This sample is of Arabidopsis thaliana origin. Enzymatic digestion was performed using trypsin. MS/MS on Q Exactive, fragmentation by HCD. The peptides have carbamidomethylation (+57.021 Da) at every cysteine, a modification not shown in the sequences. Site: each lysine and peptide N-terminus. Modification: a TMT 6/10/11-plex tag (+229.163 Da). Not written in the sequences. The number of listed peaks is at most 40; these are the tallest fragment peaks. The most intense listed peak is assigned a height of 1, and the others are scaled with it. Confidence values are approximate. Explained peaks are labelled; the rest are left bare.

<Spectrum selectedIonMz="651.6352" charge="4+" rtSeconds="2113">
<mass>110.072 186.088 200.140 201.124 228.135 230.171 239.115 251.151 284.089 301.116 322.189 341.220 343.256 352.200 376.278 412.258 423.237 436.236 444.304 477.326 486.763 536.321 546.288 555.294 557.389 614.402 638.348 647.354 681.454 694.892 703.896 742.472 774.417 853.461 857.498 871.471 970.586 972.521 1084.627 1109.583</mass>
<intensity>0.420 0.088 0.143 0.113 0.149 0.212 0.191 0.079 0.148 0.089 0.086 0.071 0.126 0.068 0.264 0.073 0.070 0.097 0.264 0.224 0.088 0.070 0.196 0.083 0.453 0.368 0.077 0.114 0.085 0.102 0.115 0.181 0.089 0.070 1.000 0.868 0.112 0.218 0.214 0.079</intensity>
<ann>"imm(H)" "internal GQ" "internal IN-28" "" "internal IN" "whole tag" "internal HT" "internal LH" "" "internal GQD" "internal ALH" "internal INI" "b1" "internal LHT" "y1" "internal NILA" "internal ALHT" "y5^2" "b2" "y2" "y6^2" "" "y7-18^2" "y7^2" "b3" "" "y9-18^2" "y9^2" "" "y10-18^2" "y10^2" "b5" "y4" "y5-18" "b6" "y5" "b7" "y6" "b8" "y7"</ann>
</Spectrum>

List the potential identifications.
LTLGQDINILALHTPCHTK - secure, 99%

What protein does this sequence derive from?
Hydroxyacylglutathione hydrolase cytoplasmic (GLX2-2, O24496), residues 96 to 114; the same sequence is also encoded elsewhere (other genes: 1).